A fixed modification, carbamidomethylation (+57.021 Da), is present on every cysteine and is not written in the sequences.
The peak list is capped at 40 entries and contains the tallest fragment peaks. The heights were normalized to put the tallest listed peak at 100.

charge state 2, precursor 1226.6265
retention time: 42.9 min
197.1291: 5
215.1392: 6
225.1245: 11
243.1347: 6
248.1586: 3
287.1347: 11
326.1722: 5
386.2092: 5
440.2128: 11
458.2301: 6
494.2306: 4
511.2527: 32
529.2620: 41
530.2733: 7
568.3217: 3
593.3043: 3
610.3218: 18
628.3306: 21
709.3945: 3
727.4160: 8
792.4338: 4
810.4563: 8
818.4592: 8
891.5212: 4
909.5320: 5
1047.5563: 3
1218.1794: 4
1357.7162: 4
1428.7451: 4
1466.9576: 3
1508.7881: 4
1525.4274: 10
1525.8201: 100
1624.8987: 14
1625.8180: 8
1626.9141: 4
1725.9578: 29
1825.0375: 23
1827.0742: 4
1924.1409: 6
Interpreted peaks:
- y(2) +TK, 248.1586
- y(7), 818.4592
- b(2) +[+42.0106]-TV, 243.1347
- b(4) +TN, 458.2301
- b(5) +A, 529.2620
- b(6) +V, 628.3306
- b(2)-H2O, 225.1245
- b(3)-H2O, 326.1722
- b(4)-H2O, 440.2128
- b(5)-H2O, 511.2527
- b(6)-H2O, 610.3218
- b(7)-H2O, 709.3945
- a(2), 215.1392
- internal-TNA, 287.1347
Rank 1: [+42.0106]-TVTNAVVTVPAYFNDSQRQATK
How sure: probable
Elemental formula: C107H170N30O36
Calculated monoisotopic mass: 2451.2394 Da
Precursor mass error: -0.4 ppm
From protein: Heat shock cognate 71 kDa protein (HSPA8, P11142)
Location: 138-159
Order not shown by the fragments: T1-V2, T3-N4, V7-D15, S16-A20, T21-K22

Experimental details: The biological source of the sample is Homo sapiens. Proteins were cut into peptides with trypsin. Tandem mass spectra were obtained by HCD.